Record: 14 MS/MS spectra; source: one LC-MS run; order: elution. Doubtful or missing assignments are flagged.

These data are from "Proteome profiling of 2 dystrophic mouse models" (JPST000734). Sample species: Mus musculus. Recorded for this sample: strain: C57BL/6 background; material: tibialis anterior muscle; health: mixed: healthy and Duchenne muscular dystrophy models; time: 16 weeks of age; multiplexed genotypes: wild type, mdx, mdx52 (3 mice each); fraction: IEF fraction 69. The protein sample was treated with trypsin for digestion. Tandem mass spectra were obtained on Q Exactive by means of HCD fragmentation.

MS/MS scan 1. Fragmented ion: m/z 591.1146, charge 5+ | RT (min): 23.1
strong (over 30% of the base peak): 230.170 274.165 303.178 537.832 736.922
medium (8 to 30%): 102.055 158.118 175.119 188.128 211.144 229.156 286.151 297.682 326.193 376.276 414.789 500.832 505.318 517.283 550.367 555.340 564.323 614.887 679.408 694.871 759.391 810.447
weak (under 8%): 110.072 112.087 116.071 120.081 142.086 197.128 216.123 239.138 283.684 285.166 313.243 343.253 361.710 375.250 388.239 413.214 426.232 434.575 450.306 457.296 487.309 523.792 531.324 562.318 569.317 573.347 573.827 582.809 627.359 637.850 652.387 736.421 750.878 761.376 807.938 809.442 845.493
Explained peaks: y1 +K[TMT6plex] at 376.276, y2 +E at 505.318, y3 +F at 652.387, y6²⁺ +K[TMT6plex]ED at 627.359, b2 +[TMT6plex]-SA at 388.239, b3 +E at 517.283, y2-H2O at 487.309, Imm-E at 102.055, Imm-F at 120.081, intact tag at 230.170
Possible peptides: {"[TMT6plex]-SAETEK[TMT6plex]EM[Oxidation]ANMK[TMT6plex]EDFEK[TMT6plex] at M+2": 0.40, "[TMT6plex]-SAETEK[TMT6plex]EMANM[Oxidation]K[TMT6plex]EDFEK[TMT6plex] at M+2": 0.35}
These differ only in where the modification sits.

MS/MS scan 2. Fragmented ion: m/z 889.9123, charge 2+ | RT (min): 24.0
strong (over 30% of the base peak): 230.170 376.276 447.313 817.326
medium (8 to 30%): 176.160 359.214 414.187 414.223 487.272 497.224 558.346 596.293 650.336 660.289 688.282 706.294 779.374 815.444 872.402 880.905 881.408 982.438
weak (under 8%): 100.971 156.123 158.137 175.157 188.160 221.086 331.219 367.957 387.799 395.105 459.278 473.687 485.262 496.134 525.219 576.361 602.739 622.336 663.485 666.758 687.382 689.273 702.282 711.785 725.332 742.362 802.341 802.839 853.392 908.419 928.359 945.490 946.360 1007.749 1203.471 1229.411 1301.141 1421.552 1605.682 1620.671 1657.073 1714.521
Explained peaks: y1 +K[TMT6plex] at 376.276, y2 +A at 447.313, y3 +E at 576.361, b1 +[TMT6plex]-E at 359.214, b2 +Q at 487.272, b3 +Y at 650.336, b4 +E[Cation:Ca] at 817.326, b5 +E at 946.360, b7 +EQ at 1203.471, y3-H2O at 558.346, y4-NH3 at 687.382, y5-H2O at 815.444, b5-H2O at 928.359, a1 at 331.219, a2 at 459.278, a3 at 622.336, precursor-H2O²⁺ at 880.905, precursor-NH3²⁺ at 881.408, intact tag at 230.170
Possible peptides: {"[TMT6plex]-EQYEEEQEAK[TMT6plex] with a calcium ion in place of two protons (+37.947 Da); the site is not settled": 0.90}

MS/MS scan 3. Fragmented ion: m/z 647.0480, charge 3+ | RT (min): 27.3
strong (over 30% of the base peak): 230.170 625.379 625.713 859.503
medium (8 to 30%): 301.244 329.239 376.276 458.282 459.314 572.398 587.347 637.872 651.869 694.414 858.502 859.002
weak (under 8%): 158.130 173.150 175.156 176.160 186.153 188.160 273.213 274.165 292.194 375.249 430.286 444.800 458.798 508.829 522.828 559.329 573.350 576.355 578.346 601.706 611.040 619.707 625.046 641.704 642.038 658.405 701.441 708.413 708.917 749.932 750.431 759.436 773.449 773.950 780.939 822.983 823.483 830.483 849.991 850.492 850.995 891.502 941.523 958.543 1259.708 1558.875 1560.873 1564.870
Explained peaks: y1 +K[TMT6plex] at 376.276, b1 +[TMT6plex]-V at 329.239, b2 +E at 458.282, b3 +T at 559.329, b4²⁺ +K[TMT6plex] at 458.798, b5²⁺ +Q at 522.828, b6²⁺ +E at 587.347, b7²⁺ +E at 651.869, b8²⁺ +I at 708.413, y2-CH4SO at 459.314, y3-CH4SO at 572.398, y4-CH4SO at 701.441, y5-CH4SO at 830.483, y6-CH4SO at 958.543, b6-H2O²⁺ at 578.346, a1 at 301.244, a2 at 430.286, precursor-CH4SO³⁺ at 625.379, intact tag at 230.170, precursor-CH4SO³⁺ M+1 at 625.713, b8²⁺ M+1 at 708.917
Possible peptides: {"[TMT6plex]-VETK[TMT6plex]QEEIM[Oxidation]K[TMT6plex] at M+1": 0.99}
Calculated mass: 1937.1112 Da
Cleavages seen: 9 of 9
From protein: Caveolae-associated protein 4 (Cavin4, A2AMM0)

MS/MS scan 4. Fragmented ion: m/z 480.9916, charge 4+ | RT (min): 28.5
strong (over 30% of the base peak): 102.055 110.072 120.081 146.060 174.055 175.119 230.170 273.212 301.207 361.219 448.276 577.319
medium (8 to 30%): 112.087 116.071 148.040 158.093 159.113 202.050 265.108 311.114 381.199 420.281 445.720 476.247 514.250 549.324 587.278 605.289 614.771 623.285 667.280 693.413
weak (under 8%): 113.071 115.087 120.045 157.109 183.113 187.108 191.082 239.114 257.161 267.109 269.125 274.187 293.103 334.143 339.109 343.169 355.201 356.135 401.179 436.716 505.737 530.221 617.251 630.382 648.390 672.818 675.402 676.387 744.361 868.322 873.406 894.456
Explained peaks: y1 +R at 175.119, y2 +V at 274.187, y3 +S at 361.219, y4 +D at 476.247, y5 +E at 605.289, y6²⁺ +R at 381.199, y7²⁺ +E at 445.720, y8²⁺ +H at 514.250, y8³⁺ at 343.169, y9²⁺ +W[Dioxidation] at 623.285, y10²⁺ +V at 672.818, b1 +[TMT6plex]-A at 301.207, b2 +F at 448.276, b3 +E at 577.319, b4 +V at 676.387, b5 +W[Dioxidation] at 894.456, y1-H2O at 157.109, y1-NH3 at 158.093, y2-NH3 at 257.161, y5-H2O at 587.278, y6-NH3 at 744.361, y7-NH3 at 873.406, y7-H2O²⁺ at 436.716, y8-NH3²⁺ at 505.737, y9-NH3²⁺ at 614.771, a1 at 273.212, a2 at 420.281, a3 at 549.324, a4 at 648.390, internal SV-CO at 159.113, internal SV at 187.108, internal HE-CO at 239.114, internal HE at 267.109, internal W[Dioxidation]H at 356.135, internal RED at 401.179, internal ERED at 530.221, Imm-E at 102.055, Imm-H at 110.072, Imm-R-NH3 at 112.087, Imm-F at 120.081, intact tag at 230.170
Possible peptides: {"[TMT6plex]-AFEVW[Dioxidation]HEREDSVR": 0.90}
Calculated mass: 1919.9329 Da
Cleavages seen: 12 of 12
From protein: Obscurin (Obscn, A2AAJ9)

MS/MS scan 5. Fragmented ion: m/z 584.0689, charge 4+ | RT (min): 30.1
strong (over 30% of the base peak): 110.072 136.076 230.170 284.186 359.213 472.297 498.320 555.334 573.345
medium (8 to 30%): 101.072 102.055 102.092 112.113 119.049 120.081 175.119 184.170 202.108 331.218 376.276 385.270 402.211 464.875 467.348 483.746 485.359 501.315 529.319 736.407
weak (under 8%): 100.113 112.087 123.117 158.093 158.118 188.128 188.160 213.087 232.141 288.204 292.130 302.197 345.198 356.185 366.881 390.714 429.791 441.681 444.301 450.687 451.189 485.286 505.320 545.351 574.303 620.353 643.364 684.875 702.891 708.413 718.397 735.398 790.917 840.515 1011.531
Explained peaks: y1 +R at 175.119, y2 +L at 288.204, y4 +NV at 501.315, y5²⁺ +K[TMT6plex] at 429.791, y6²⁺ +H at 498.320, y8²⁺ +ED at 620.353, y9²⁺ +E at 684.875, y10²⁺ +T at 735.398, b1 +[TMT6plex]-E at 359.213, b2 +L at 472.297, b3 +T at 573.345, b4 +Y at 736.407, y1-NH3 at 158.093, y11-NH3²⁺ at 790.917, b3-H2O at 555.334, b4-H2O at 718.397, a1 at 331.218, a2 at 444.301, a3 at 545.351, a4 at 708.413, internal YQ at 292.130, Imm-Q at 101.072, Imm-E at 102.055, Imm-H at 110.072, Imm-R-NH3 at 112.087, Imm-Y at 136.076, intact tag at 230.170
Possible peptides: {"[TMT6plex]-ELTYQTEEDHK[TMT6plex]NVLR": 0.75}

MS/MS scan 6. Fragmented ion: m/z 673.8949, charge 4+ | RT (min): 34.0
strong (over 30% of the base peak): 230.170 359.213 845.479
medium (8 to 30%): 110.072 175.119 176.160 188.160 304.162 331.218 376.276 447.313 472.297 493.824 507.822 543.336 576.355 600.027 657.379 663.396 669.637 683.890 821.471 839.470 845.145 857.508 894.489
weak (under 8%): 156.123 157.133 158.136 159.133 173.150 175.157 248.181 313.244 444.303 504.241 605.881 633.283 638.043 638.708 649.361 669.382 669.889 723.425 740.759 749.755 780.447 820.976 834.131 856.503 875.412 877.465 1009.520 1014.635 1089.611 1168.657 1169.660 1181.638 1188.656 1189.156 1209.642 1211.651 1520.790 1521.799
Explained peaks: y1 +K[TMT6plex] at 376.276, y2 +A at 447.313, y3 +E at 576.355, y4 +F at 723.425, y5 +G at 780.447, y6 +N at 894.489, y7 +D at 1009.520, y8²⁺ +K[TMT6plex] at 683.890, y11²⁺ +PVD at 839.470, y14³⁺ +ANK[TMT6plex] at 740.759, b1 +[TMT6plex]-E at 359.213, b2 +I at 472.297, b3 +A at 543.336, b4 +N at 657.379, b5 +K[TMT6plex] at 1014.635, b5²⁺ at 507.822, b7²⁺ +PV at 605.881, b8²⁺ +D at 663.396, b10³⁺ +K[TMT6plex]D at 600.027, b11³⁺ +N at 638.043, y6-NH3 at 877.465, a1 at 331.218, a2 at 444.303, precursor-NH3⁴⁺ at 669.382, intact tag at 230.170, precursor-NH3⁴⁺ M+1 at 669.637, precursor-NH3⁴⁺ M+2 at 669.889
Possible peptides: {"[TMT6plex]-EIANK[TMT6plex]PVDK[TMT6plex]DNGFEAK[TMT6plex] at M+1": 0.99}
Calculated mass: 2690.5415 Da
Cleavages seen: 14 of 15
From protein: Protein prune homolog 2 (Prune2, Q52KR3)

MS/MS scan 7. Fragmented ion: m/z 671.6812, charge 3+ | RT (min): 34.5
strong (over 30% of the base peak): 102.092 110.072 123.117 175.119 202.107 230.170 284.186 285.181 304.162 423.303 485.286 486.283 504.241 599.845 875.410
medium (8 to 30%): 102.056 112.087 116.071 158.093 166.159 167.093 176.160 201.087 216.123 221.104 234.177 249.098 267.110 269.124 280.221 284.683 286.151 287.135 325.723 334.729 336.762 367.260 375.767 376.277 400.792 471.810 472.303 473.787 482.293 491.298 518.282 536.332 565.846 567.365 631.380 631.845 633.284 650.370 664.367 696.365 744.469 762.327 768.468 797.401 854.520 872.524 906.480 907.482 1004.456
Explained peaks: y1 +R at 175.119, y2 +E at 304.162, y4 +AE at 504.241, y5 +E at 633.284, y6 +E at 762.327, y7 +L at 875.410, y8 +E at 1004.456, y1-NH3 at 158.093, y2-H2O at 286.151, y2-NH3 at 287.135, Imm-E at 102.056, Imm-H at 110.072, Imm-R-NH3 at 112.087, intact tag at 230.170
Possible peptides: {"[TMT6plex]-CRRVQHELEEAEER": 0.90}
Calculated mass: 2012.0061 Da
Cleavages seen: 7 of 13
From protein: Myosin, heavy polypeptide 13, skeletal muscle (Myh13, B1AR69)

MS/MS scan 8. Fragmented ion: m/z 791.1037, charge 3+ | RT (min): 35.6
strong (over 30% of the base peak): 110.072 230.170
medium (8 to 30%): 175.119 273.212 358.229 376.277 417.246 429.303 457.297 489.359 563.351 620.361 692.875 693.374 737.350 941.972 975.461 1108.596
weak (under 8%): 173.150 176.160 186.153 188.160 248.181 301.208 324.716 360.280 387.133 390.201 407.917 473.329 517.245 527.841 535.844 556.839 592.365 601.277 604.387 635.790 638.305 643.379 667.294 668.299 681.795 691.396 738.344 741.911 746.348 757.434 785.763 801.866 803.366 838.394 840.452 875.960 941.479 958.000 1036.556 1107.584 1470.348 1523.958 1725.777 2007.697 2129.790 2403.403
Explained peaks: y1 +K[TMT6plex] at 376.277, y2 +I at 489.359, y3 +D at 604.387, y10²⁺ at 840.452, b1 +[TMT6plex]-A at 301.208, b2 +G at 358.229, b3 +V at 457.297, b4 +Y at 620.361, b5 +A at 691.396, b13²⁺ at 941.479, a1 at 273.212, a3 at 429.303, a4 at 592.365, intact tag at 230.170, b13²⁺ M+1 at 941.972
Possible peptides: {"[TMT6plex]-AGVYATC[Carbamidomethyl]QEAK[TMT6plex]EDIK[TMT6plex] at M+1": 0.98}
Calculated mass: 2369.2869 Da
Cleavages seen: 8 of 14
From protein: E3 ubiquitin-protein ligase UBR1 (Ubr1, O70481)

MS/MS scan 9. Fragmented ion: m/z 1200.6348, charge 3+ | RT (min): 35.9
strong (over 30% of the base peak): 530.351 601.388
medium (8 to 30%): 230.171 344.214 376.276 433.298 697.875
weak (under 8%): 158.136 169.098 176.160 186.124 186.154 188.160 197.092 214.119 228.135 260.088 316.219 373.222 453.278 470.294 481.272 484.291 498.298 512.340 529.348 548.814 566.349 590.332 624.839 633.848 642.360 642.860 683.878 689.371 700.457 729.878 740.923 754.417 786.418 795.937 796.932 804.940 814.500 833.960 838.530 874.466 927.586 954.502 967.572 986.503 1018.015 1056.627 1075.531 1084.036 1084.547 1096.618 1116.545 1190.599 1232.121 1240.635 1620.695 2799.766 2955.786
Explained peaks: y1 +K[TMT6plex] at 376.276, y2 +G at 433.298, y3 +P at 530.351, y4 +A at 601.388, y5 +V at 700.457, y6 +N at 814.500, y7 +I at 927.586, y8 +E at 1056.627, b1 +[TMT6plex]-N at 344.214, b2 +H at 481.272, b3 +K[TMT6plex] at 838.530, b4 +E at 967.572, b4²⁺ at 484.291, b5 +E at 1096.618, b5²⁺ at 548.814, b8²⁺ +M[Oxidation]SQ at 729.878, b9²⁺ +L at 786.418, b13²⁺ at 986.503, y3-H2O at 512.340, a1 at 316.219, a2 at 453.278, internal AP at 169.098, internal VN-CO at 186.124, internal VN at 214.119, internal IN at 228.135, internal SGD at 260.088, intact tag at 230.171
Possible peptides: {"[TMT6plex]-NHK[TMT6plex]EEM[Oxidation]SQLTGQNSGDVNVEINVAPGK[TMT6plex] at M+1": 0.98}
Calculated mass: 3597.8666 Da
Cleavages seen: 16 of 26
From protein: Keratin, type I cytoskeletal 9 (KRT9, P35527)

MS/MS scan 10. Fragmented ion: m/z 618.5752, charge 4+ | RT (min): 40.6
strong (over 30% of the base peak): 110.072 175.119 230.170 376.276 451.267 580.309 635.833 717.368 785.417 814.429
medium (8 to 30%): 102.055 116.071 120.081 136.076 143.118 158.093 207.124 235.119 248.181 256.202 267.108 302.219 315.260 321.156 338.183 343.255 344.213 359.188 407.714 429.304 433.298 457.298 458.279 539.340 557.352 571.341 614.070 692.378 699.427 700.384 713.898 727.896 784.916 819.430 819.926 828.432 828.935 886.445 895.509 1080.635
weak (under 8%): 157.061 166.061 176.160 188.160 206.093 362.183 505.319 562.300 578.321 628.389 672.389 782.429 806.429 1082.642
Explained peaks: y1 +R at 175.119, y2 +Y at 338.183, y3 +L at 451.267, y4 +E at 580.309, y5 +H at 717.368, y5²⁺ at 359.188, y6 +P at 814.429, y6²⁺ at 407.714, b1 +[TMT6plex]-N at 344.213, b2 +L at 457.298, b3 +N at 571.341, b4 +E at 700.384, b6 +Q[Deamidated]G at 886.445, b8²⁺ +LR at 578.321, b9²⁺ +D at 635.833, b10²⁺ +I at 692.378, b11²⁺ +A at 727.896, b12²⁺ +N at 784.916, b13²⁺ +S at 828.432, y1-NH3 at 158.093, y2-NH3 at 321.156, y4-H2O at 562.300, b13-H2O²⁺ at 819.430, b13-NH3²⁺ at 819.926, a2 at 429.304, a4 at 672.389, internal PH-CO at 207.124, internal PH at 235.119, internal HE at 267.108, Imm-E at 102.055, Imm-H at 110.072, Imm-Y at 136.076, intact tag at 230.170, b12²⁺ M+1 at 785.417, b13²⁺ M+1 at 828.935
Possible peptides: {"[TMT6plex]-NLNEQ[Deamidated]GLRDIANSPHELYR at M+2": 0.90}
Calculated mass: 2468.2611 Da
Cleavages seen: 16 of 18
From protein: Collagen alpha-2(VI) chain (Col6a2, Q02788)

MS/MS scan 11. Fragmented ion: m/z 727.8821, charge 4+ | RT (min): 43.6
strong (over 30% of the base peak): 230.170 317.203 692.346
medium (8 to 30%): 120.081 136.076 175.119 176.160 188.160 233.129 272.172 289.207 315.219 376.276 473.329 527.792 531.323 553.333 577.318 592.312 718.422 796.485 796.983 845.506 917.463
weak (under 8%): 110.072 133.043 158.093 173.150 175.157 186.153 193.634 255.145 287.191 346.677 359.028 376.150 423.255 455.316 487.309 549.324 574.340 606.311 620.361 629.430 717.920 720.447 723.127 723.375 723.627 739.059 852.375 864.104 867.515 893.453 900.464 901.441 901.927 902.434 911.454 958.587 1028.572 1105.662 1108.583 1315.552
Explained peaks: y1 +R at 175.119, y2 +P at 272.172, y3 +K[TMT6plex] at 629.430, y3²⁺ at 315.219, y5 +SE at 845.506, y5²⁺ at 423.255, y6 +L at 958.587, y7 +F at 1105.662, y7²⁺ at 553.333, y9²⁺ +K[TMT6plex]E at 796.485, y9³⁺ at 531.323, y14³⁺ at 739.059, y17³⁺ +PYD at 864.104, b1 +[TMT6plex]-S at 317.203, b3 +PY at 577.318, b4 +D at 692.346, b5 +C[Carbamidomethyl] at 852.375, b9 at 1315.552, y1-NH3 at 158.093, y2-NH3 at 255.145, a1 at 289.207, a3 at 549.324, precursor-NH3⁴⁺ at 723.127, internal PYD at 376.150, internal K[TMT6plex]P at 455.316, internal K[TMT6plex]E at 487.309, internal SEK[TMT6plex] at 574.340, internal FDK[TMT6plex] at 620.361, Imm-F at 120.081, Imm-C(cam) at 133.043, Imm-Y at 136.076, intact tag at 230.170, precursor-NH3⁴⁺ M+1 at 723.375, precursor-NH3⁴⁺ M+2 at 723.627, y9²⁺ M+1 at 796.983
Possible peptides: {"[TMT6plex]-SPYDC[Carbamidomethyl]SNFDK[TMT6plex]EFLSEK[TMT6plex]PR at M+2": 0.98}
Calculated mass: 2905.4889 Da
Cleavages seen: 11 of 17
From protein: Protein kinase C theta type (Prkcq, Q02111)

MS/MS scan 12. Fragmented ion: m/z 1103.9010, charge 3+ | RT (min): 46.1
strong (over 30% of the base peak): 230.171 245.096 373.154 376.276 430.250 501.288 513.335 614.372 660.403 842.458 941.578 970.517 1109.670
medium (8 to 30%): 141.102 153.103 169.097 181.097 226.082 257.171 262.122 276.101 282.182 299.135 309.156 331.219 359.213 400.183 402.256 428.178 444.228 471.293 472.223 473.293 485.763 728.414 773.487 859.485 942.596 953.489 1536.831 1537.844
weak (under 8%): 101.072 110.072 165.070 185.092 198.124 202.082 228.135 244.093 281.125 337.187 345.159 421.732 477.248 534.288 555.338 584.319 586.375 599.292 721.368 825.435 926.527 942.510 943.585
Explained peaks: y1 +K[TMT6plex] at 376.276, y2 +H at 513.335, y2²⁺ at 257.171, y3 +F at 660.403, y4 +L at 773.487, y6 +PA at 941.578, y6²⁺ at 471.293, y8 +PA at 1109.670, y8²⁺ at 555.338, y12 at 1536.831, b1 +[TMT6plex]-E at 359.213, b2 +A at 430.250, b3 +A at 501.288, b4 +L at 614.372, b5 +N at 728.414, b6 +N at 842.458, b7 +Q at 970.517, b6-NH3 at 825.435, b7-NH3 at 953.489, a1 at 331.219, a2 at 402.256, a3 at 473.293, a4 at 586.375, internal PA-CO at 141.102, internal PA at 169.097, internal PS at 185.092, internal SN at 202.082, internal NE-H2O at 226.082, internal LN at 228.135, internal NE at 244.093, internal PM[Oxidation] at 245.096, internal M[Oxidation]Q at 276.101, internal PSN-H2O at 281.125, internal PAL at 282.182, internal PSN at 299.135, internal PAPA at 337.187, internal QPM[Oxidation] at 373.154, internal EPSN at 428.178, internal PM[Oxidation]QV at 472.223, Imm-Q at 101.072, Imm-H at 110.072, intact tag at 230.171, y12 M+1 at 1537.844
Possible peptides: {"[TMT6plex]-EAALNNQPM[Oxidation]QVMAEPSNEPAPALFHK[TMT6plex] at M+1": 0.80, "[TMT6plex]-EAALNNQPMQVM[Oxidation]AEPSNEPAPALFHK[TMT6plex] at M+1": 0.15}
These differ only in where the modification sits.
From protein: Histone-lysine N-methyltransferase Smyd1 (Smyd1, P97443)

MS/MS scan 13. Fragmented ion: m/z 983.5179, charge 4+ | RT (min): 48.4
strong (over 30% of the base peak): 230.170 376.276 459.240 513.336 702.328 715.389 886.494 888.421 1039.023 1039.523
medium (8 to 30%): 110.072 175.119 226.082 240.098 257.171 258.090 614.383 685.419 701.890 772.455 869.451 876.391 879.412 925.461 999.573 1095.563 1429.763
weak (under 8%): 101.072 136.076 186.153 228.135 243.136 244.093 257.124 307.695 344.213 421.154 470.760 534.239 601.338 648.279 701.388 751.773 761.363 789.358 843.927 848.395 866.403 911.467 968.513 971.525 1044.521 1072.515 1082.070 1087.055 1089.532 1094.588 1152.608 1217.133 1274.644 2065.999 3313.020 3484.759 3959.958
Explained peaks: y1 +K[TMT6plex] at 376.276, y2 +H at 513.336, y2²⁺ at 257.171, y3 +T at 614.383, y3²⁺ at 307.695, y4 +A at 685.419, y5 +S at 772.455, y6 +N at 886.494, y7 +L at 999.573, b1 +[TMT6plex]-N at 344.213, b2 +D at 459.240, b4 +QD at 702.328, b5 +S at 789.358, b6 +S at 876.391, b8 +PV at 1072.515, b9 +K[TMT6plex] at 1429.763, b9²⁺ at 715.389, b11²⁺ +PC[Carbamidomethyl] at 843.927, b12²⁺ +Y at 925.461, b14²⁺ +LN at 1039.023, b15²⁺ +I at 1095.563, b15-NH3²⁺ at 1087.055, a5 at 761.363, a6 at 848.395, a8 at 1044.521, internal LN at 228.135, internal LE at 243.136, internal DQ at 244.093, internal QQ at 257.124, internal PC[Carbamidomethyl] at 258.090, internal PC[Carbamidomethyl]Y at 421.154, internal PC[Carbamidomethyl]YL at 534.239, internal PC[Carbamidomethyl]YLN at 648.279, Imm-Q at 101.072, Imm-H at 110.072, Imm-Y at 136.076, intact tag at 230.170, b14²⁺ M+1 at 1039.523
Possible peptides: {"[TMT6plex]-NDQDSSPVK[TMT6plex]PC[Carbamidomethyl]YLNILENEQQLNSATHK[TMT6plex] at M+1": 0.95}
Calculated mass: 3929.0198 Da
Cleavages seen: 18 of 27
From protein: Pericentriolar material 1 protein (Pcm1, Q9R0L6)

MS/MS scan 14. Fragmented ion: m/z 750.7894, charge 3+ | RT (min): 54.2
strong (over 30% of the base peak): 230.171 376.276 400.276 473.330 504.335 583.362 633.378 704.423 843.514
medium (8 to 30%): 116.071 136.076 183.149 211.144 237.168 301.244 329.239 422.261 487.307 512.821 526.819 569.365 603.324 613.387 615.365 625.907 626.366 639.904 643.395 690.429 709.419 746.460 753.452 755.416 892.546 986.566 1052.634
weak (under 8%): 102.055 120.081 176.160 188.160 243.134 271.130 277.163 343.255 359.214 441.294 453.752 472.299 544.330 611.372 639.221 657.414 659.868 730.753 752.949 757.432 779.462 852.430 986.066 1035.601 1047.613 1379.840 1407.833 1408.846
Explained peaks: y1 +K[TMT6plex] at 376.276, y2 +Q at 504.335, y3 +E at 633.378, y4 +I at 746.460, y5 +P at 843.514, y5²⁺ at 422.261, b1 +[TMT6plex]-E at 359.214, b2 +I at 472.299, b7 at 1052.634, b7²⁺ at 526.819, b8²⁺ +L at 583.362, b9²⁺ +L at 639.904, b10 +E at 1407.833, b10²⁺ at 704.423, b11²⁺ +P at 752.949, y2-NH3 at 487.307, y3-H2O at 615.365, b3-NH3 at 611.372, b5-NH3 at 779.462, b6-NH3 at 892.546, b7-NH3 at 1035.601, a10 at 1379.840, Imm-E at 102.055, intact tag at 230.171, b11²⁺ M+1 at 753.452, b10 M+1 at 1408.846
Possible peptides: {"[TMT6plex]-EIRPALE[Methyl]LLEPIEQK[TMT6plex]": 0.90}
Calculated mass: 2249.3401 Da
Cleavages seen: 10 of 14
From protein: Rab GDP dissociation inhibitor beta (Gdi2, Q61598)